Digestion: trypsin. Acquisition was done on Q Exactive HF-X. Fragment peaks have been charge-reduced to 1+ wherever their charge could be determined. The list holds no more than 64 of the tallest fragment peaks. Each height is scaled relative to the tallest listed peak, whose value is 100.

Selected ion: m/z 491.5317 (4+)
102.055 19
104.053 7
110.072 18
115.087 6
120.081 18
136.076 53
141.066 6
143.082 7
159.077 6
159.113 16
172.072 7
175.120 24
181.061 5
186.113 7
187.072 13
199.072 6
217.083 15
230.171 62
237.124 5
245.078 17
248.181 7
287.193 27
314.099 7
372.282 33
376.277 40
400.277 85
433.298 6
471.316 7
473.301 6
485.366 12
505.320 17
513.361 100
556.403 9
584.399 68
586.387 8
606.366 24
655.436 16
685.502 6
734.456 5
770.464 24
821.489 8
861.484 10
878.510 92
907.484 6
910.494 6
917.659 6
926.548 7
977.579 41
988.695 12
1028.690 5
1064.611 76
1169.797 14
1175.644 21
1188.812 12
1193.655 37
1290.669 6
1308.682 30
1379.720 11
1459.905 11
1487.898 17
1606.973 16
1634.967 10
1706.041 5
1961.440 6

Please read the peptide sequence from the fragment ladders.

With a charge of 4+, the precursor at m/z 491.5317 amounts to 1962.098 Da as a neutral molecule.

y ions, from the C-terminus, starting at water plus a proton (19.018):
y1 175.120: +156.102 = R
y? 734.456: +559.336 = a gap that this step does not resolve
y? 821.489: +87.033 = S
y? 878.510: +57.021 = G
y? 977.579: +99.069 = V
y? 1064.611: +87.032 = S
y? 1193.655: +129.044 = E
y? 1308.682: +115.027 = D
y? 1379.720: +71.038 = A
Mass difference, last y ion to MH+: 583.38 = a gap that this step does not resolve

b series, read from the N-terminus, starting from a proton (1.007):
b1 287.193: +286.186 = G with the terminal +229.16
b2 400.277: +113.084 = L/I
b3 513.361: +113.084 = L/I
b4 584.399: +71.038 = A
b5 655.436: +71.037 = A
b6 770.464: +115.028 = D

Partial sequence: (+229.16)-GLLAADESVGS{559.336}R. I and L are not distinguished.

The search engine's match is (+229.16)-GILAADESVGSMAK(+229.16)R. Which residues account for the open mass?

- MAK(+229.16): calculated 559.335, observed 559.336
Its calculated mass is 1962.097 Da, and the precursor gives 1962.098.

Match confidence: 0.99
What each peak is:
513.36  b3
878.51  y6
400.28  b2
1064.61  y8
584.40  b4
230.17  intact tag
977.58  y7
1193.66  y9
372.28  a2
1308.68  y10
287.19  b1
175.12  y1
770.46  b6
1175.64  y9-H2O
102.06  imm(E)
245.08  internal DE
655.44  b5
217.08  internal ES
187.07  internal AD
485.37  a3
1379.72  y11
861.48  y6-NH3
556.40  a4
586.39  y3-NH3
821.49  y5
143.08  internal AA
104.05  imm(M)
1290.67  y10-H2O
115.09  internal AA-CO
159.08  internal AD-CO
199.07  internal ES-H2O
734.46  y4